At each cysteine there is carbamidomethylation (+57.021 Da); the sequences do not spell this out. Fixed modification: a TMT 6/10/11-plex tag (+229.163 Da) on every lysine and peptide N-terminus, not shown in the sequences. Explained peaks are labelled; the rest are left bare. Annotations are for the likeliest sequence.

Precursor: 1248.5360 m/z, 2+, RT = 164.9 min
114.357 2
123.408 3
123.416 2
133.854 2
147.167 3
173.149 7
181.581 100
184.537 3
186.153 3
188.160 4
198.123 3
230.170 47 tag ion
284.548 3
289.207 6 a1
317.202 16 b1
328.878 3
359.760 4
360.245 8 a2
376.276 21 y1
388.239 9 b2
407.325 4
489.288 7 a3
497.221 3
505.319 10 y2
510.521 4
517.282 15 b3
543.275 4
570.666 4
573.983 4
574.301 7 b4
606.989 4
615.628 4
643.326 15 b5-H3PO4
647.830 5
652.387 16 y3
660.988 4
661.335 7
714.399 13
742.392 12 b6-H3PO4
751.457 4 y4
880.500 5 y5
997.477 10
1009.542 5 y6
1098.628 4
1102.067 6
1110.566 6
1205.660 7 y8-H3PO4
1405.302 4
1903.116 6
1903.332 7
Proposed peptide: SAEGS[Phospho]VAS[Phospho]DIT[Phospho]EEVFEK (weak)
Measured neutral mass: 2495.057 Da

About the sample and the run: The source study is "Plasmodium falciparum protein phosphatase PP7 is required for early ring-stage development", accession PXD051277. The biological source of the sample is Plasmodium falciparum 3D7. The study examines the role of the calcium-dependent phosphatase PP7 in asexual blood-stage Plasmodium falciparum using a rapamycin-inducible DiCre gene disruption line. Schizonts from vehicle (DMSO) and rapamycin-treated PP7-HA:loxP parasites (five replicates each) were pooled into one TMT10plex set for phosphoproteomics, so each run mixes both conditions. Recorded for this sample: strain: 3D7 DiCre PP7-HA:loxP; material: schizonts (saponin-lysed parasite pellet); medium: RPMI 1640 with Albumax II in human erythrocytes; extract: SMOAC phosphopeptide enrichment, basic reversed-phase fractionation; tmt channels: vehicle (DMSO) vs rapamycin-induced PP7 disruption, 5 each; fraction: fraction 4. The proteins had been digested by trypsin. Run on Orbitrap Eclipse, fragmented with HCD.